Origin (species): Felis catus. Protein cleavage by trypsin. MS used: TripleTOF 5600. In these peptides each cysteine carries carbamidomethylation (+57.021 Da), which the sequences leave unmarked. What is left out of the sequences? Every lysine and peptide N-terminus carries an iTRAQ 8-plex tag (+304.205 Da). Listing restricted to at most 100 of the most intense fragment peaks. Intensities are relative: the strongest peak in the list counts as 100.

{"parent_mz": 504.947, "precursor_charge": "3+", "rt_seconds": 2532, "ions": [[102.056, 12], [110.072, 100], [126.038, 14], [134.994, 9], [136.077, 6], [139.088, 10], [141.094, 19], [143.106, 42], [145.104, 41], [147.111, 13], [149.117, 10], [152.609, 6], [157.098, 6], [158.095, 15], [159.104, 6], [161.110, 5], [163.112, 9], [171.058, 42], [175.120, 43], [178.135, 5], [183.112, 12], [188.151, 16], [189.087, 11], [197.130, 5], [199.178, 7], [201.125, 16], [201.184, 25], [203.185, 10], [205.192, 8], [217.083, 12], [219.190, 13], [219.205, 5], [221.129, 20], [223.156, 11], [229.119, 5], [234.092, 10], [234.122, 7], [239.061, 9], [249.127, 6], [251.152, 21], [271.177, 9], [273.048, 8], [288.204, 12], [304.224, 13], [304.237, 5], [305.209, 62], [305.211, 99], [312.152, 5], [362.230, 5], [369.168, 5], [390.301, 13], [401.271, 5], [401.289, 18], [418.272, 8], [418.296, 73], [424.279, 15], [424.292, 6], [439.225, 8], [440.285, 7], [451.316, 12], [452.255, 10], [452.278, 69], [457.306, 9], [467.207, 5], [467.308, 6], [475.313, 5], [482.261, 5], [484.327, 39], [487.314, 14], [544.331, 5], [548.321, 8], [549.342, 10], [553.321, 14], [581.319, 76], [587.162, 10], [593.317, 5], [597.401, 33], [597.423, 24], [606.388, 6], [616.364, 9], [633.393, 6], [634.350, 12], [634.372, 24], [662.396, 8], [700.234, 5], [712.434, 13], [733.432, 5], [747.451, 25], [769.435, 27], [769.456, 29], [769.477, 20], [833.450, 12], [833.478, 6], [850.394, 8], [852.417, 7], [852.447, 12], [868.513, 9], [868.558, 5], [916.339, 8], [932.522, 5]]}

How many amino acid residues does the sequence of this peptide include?
A total of 10 residues.

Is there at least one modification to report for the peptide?
Reportable modification: yes; oxidation on M7.

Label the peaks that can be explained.
305.211 is tag ion; 581.319 is b2; 452.278 is b1; 175.120 is y1; 484.327 is y4-CH4SO; 769.456 is y7-CH4SO; 401.289 is y3; 158.095 is y1-NH3; 553.321 is a2; 712.434 is y6-CH4SO; 833.450 is y7; 852.447 is b5; 102.056 is Imm-E; 288.204 is y2; 271.177 is y2-NH3; 548.321 is y4; 424.292 is a1; 932.522 is y8

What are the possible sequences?
FEVGDIM[Oxidation]LIR - 0.99

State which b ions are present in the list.
b1, b2 and b5.

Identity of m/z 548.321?
Ion y4 is the peak at m/z 548.321: the last 4 residues (MLIR), charge 1+.

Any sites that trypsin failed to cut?
Zero.

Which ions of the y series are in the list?
y1, y2, y3, y4, y7 and y8.